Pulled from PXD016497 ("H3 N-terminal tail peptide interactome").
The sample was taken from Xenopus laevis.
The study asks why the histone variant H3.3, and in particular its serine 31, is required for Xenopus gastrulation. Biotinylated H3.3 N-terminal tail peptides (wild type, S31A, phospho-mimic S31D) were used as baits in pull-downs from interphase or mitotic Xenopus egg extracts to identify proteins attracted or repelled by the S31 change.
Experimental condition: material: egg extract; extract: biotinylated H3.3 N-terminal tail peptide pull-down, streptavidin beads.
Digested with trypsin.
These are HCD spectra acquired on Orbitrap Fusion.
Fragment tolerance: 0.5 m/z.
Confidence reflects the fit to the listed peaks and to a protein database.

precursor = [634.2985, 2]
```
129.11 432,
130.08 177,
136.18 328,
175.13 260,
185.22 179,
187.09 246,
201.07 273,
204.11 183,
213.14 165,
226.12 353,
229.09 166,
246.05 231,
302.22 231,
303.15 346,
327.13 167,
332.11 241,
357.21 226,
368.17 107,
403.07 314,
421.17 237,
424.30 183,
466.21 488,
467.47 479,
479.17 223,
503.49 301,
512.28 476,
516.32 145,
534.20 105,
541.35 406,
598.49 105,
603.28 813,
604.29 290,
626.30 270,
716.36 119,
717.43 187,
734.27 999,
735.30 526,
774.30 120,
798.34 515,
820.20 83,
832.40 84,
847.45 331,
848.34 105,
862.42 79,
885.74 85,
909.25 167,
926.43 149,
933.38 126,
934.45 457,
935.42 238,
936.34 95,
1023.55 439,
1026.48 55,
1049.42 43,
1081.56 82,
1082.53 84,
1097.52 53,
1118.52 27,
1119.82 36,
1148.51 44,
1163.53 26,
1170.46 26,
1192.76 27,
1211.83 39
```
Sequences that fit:
1) ADFSIMHYAGR	0.99
Elemental formula: C56H82N16O16S
Error: +0.7 ppm
Matched intensity: 50%
Cleavages seen: 8 of 10
Precursor neutral mass: 1266.582 Da
Order not fixed by the main ion series: A1-D2, A9-G10
Peak identities: 175.13 (y1 +R) | 303.15 (y3 +AG) | 466.21 (y4 +Y) | 603.28 (y5 +H) | 302.22 (y5++) | 734.27 (y6 +M) | 368.17 (y6++) | 847.45 (y7 +I) | 424.30 (y7++) | 934.45 (y8 +S) | 1081.56 (y9 +F) | 541.35 (y9++) | 187.09 (b2 +AD) | 421.17 (b4 +FS) | 534.20 (b5 +I) | 716.36 (y6-H2O) | 403.07 (b4-H2O) | 516.32 (b5-H2O) | 136.18 (Y immonium) | 604.29 (y5 13C) | 735.30 (y6 13C) | 848.34 (y7 13C) | 935.42 (y8 13C)